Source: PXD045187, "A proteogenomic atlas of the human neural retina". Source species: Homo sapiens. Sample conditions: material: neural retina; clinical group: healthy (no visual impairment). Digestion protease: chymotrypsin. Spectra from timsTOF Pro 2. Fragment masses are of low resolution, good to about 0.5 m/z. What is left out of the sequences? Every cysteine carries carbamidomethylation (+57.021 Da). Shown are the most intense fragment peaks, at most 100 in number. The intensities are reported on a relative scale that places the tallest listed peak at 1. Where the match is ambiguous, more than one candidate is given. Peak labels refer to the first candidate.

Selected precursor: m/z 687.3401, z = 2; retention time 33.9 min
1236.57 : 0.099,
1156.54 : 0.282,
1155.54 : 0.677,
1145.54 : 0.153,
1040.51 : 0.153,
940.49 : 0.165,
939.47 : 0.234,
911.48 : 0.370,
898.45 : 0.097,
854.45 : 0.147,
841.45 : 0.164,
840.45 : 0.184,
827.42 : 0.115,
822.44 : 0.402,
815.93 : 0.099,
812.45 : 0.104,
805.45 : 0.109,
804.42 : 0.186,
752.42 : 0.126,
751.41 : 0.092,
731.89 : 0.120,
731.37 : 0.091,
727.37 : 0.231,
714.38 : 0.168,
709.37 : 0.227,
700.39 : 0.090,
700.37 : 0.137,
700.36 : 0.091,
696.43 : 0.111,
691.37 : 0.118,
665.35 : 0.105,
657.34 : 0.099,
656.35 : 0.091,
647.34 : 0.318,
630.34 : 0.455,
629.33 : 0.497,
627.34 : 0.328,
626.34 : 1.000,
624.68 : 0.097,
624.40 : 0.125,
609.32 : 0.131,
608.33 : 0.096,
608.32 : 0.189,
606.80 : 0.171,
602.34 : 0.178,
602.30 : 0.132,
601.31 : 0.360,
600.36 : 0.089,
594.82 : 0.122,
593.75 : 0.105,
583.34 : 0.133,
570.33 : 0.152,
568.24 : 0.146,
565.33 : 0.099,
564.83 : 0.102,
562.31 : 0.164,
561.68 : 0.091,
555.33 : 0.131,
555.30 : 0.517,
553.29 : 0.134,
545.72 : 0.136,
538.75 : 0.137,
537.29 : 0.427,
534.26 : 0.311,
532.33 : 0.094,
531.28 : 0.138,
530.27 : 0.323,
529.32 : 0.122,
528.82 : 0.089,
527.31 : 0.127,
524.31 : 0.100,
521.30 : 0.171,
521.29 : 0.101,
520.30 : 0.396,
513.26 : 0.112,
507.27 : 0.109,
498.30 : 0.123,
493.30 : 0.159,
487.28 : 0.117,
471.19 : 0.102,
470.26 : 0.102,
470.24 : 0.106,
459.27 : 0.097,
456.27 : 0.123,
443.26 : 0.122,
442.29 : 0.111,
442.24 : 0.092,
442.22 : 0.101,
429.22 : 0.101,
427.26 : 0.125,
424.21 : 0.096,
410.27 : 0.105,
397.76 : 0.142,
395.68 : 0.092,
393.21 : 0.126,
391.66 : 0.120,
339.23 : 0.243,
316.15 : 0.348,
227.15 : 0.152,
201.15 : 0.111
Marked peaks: 201.15 = y2-H2O+ | 316.15 = y3-H2O+ | 424.21 = b4-H2O+ | 442.29 = b4+ | 527.31 = a5+ | 534.26 = y5+ | 537.29 = b5-H2O+ | 555.30 = b5+ | 608.32 = b6-H2O+ | 626.34 = b6+ | 627.34 = b6+ 13C | 647.34 = y6+ | 709.37 = b7-H2O+ | 727.37 = b7+ | 822.44 = b8-H2O+ | 840.45 = b8+ | 911.48 = b9+ | 1040.51 = b10+ | 1155.54 = b11+ | 1156.54 = b11+ 13C
Peptide call: ESPQLATLAEDVT
Confidence in the match: 99%
Modifications: none | Elemental formula: C58H96N14O24 | Mass error: -4.8 ppm | Explained intensity: 36% | Precursor neutral mass: 1372.666 Da | Cleavage: one end was not made by the enzyme